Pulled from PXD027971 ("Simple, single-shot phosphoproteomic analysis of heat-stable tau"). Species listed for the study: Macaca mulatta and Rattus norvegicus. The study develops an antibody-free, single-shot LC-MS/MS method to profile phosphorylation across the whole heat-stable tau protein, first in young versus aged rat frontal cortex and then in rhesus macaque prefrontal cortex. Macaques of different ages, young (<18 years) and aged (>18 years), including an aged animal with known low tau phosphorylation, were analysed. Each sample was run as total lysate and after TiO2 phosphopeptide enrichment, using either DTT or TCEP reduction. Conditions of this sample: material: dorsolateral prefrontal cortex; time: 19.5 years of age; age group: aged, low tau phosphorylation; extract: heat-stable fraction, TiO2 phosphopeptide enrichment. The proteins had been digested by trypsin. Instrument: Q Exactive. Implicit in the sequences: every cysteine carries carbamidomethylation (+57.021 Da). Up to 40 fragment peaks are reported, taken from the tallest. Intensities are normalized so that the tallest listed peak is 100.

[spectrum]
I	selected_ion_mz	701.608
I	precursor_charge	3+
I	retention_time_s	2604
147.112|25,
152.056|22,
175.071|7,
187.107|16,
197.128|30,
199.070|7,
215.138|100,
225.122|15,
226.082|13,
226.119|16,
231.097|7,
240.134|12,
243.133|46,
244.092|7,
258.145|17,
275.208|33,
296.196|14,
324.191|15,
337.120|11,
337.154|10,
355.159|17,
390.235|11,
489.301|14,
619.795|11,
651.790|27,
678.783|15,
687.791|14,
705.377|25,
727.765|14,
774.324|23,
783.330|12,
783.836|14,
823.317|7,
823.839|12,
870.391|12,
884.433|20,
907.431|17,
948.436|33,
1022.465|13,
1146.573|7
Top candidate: ELVSSS(+79.97)S(+79.97)SGSDSDSEVDKK
ID confidence: 0.10
Alternatives: ELVSS(+79.97)SS(+79.97)SGSDSDSEVDKK [0.10]; ELVSSS(+79.97)SS(+79.97)GSDSDSEVDKK [0.05]; ELVSS(+79.97)SSS(+79.97)GSDSDSEVDKK [0.05]
The doubt is over which residue is modified.
Annotation (best match): 147.112: y1 | 175.071: int SS | 187.107: y3-NH3++ | 215.138: a2 | 225.122: b2-H2O | 243.133: b2 | 275.208: y2 | 324.191: b3-H2O | 390.235: y3 | 489.301: y4 | 705.377: y6 | 907.431: y8 | 1022.465: y9